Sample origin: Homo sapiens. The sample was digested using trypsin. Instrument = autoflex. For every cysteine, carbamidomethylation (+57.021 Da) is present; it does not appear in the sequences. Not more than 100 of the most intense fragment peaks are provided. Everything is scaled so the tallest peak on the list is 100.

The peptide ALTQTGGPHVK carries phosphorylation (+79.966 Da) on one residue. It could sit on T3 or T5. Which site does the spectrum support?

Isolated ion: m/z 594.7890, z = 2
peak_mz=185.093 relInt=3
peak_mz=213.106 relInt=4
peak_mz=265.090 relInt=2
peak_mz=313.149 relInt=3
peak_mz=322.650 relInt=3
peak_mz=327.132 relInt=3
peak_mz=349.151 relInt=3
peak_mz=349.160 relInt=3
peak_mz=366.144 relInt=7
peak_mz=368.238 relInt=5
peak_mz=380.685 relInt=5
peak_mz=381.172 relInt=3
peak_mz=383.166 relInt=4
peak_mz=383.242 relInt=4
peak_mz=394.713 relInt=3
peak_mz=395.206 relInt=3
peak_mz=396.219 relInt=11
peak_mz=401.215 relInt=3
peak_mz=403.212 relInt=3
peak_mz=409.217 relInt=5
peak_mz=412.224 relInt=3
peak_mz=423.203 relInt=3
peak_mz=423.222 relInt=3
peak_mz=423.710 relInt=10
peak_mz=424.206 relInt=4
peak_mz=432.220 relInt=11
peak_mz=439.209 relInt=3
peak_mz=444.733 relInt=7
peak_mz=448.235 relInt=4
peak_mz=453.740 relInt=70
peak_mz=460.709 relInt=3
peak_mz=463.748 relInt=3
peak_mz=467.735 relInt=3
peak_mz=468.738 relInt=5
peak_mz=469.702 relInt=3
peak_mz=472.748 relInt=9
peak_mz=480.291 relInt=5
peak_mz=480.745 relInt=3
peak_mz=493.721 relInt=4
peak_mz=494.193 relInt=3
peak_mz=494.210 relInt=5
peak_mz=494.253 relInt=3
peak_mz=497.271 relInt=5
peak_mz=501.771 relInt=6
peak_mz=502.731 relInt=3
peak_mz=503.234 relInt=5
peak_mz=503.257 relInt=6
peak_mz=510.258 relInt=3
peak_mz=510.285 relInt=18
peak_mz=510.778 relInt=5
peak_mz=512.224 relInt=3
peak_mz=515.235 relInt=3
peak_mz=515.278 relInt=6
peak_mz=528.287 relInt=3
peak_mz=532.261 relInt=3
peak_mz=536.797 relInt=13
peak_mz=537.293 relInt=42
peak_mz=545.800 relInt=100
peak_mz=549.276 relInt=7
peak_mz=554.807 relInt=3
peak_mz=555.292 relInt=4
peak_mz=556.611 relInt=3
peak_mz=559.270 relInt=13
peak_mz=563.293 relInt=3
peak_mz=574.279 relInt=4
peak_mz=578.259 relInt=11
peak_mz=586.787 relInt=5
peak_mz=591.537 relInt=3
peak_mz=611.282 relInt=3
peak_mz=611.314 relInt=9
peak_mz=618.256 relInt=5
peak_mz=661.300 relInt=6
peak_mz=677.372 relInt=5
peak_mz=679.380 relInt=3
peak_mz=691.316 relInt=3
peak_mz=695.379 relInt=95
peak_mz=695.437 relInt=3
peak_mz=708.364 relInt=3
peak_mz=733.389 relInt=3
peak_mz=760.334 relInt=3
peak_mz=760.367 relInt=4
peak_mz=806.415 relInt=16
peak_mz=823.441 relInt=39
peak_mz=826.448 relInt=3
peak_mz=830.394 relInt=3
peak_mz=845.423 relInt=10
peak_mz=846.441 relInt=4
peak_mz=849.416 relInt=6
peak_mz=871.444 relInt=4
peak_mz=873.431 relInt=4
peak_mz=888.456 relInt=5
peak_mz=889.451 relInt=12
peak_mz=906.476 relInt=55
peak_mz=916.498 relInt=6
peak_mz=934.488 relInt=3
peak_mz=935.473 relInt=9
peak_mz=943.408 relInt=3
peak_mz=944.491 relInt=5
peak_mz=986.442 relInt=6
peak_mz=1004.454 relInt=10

site: T3 | peptide: ALT(ph)QTGGPHVK. Supporting ion data: b(3)+ at 366.144, y(7)+ at 695.379 and y(8)+ at 823.441. Fit: T3, not T5.

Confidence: firm
Matched peaks: 313.149 int(TGGP); 349.160 int(GGPH); 366.144 b(3)+; 383.242 y(3)+; 396.219 b(4)-H3PO4+; 403.212 y(8)-H2O++; 412.224 y(8)++; 423.222 b(9)-H3PO4++; 453.740 y(9)-H3PO4++; 472.748 b(10)-H3PO4++; 480.291 y(4)+; 493.721 y(9)-H2O++; 494.193 b(4)+; 494.210 y(9)-NH3++; 497.271 b(5)-H3PO4+; 502.731 y(9)++; 510.285 y(10)-H3PO4++; 545.800 parent-H3PO4++; 559.270 y(10)++; 611.314 b(7)-H3PO4+; 677.372 y(7)-H2O+; 695.379 y(7)+; 708.364 b(8)-H3PO4+; 806.415 y(8)-NH3+; 823.441 y(8)+; 845.423 b(9)-H3PO4+; 906.476 y(9)-H3PO4+; 943.408 b(9)+; 944.491 b(10)-H3PO4+; 986.442 y(9)-H2O+; 1004.454 y(9)+